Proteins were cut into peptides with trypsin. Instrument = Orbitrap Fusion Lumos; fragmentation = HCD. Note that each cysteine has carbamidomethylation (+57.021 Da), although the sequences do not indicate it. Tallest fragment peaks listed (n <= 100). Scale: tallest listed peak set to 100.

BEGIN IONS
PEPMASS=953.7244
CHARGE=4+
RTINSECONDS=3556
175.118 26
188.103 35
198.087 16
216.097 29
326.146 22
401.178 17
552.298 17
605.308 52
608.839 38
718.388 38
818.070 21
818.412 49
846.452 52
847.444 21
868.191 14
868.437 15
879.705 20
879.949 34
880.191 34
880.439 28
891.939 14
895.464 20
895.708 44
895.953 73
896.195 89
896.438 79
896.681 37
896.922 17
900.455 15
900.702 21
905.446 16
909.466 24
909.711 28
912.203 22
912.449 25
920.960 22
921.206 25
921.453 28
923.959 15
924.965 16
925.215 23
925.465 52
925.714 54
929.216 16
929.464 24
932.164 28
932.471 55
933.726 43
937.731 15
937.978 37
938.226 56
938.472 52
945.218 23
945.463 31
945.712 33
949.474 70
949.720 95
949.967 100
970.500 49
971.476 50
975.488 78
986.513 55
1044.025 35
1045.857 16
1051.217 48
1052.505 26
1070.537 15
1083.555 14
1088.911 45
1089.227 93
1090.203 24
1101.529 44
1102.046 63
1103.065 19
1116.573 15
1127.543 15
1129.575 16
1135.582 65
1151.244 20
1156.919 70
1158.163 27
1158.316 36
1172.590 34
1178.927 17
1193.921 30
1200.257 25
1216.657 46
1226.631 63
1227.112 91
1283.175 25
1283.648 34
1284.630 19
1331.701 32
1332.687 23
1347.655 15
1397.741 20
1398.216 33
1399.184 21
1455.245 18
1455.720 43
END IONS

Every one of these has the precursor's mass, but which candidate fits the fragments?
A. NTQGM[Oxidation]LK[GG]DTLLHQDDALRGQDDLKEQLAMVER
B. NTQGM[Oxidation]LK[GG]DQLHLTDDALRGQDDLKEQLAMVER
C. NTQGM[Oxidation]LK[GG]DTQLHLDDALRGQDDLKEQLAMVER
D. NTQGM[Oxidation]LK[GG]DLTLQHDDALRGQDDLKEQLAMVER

C; NTQGM[Oxidation]LK[GG]DTQLHLDDALRGQDDLKEQLAMVER.

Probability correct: 0.99
Interpreted peaks: precursor-NH3++++ M+2 at 949.967, precursor-NH3++++ M+1 at 949.720, y8 at 975.488, precursor-NH3++++ at 949.474, y29+++ at 1156.919, y21++ at 1226.631, y17++ at 986.513, y31++++ M+2 at 925.714, y5 at 605.308, y7 at 846.452, y31++++ M+1 at 925.465, y25+++ at 970.500, y26+++ at 1051.217, y10 at 1216.657, y27+++ at 1088.911, y19++ at 1101.529, y10++ at 608.839, y6 at 718.388, a2 at 188.103, y18++ at 1044.025, y11 at 1331.701, b2 at 216.097, y1 at 175.118, y22++ at 1283.175, y31++++ at 925.215, b3-H2O at 326.146, y21+++ at 818.070, y25++ at 1455.245, b4 at 401.178, y9++ at 552.298, b2-H2O at 198.087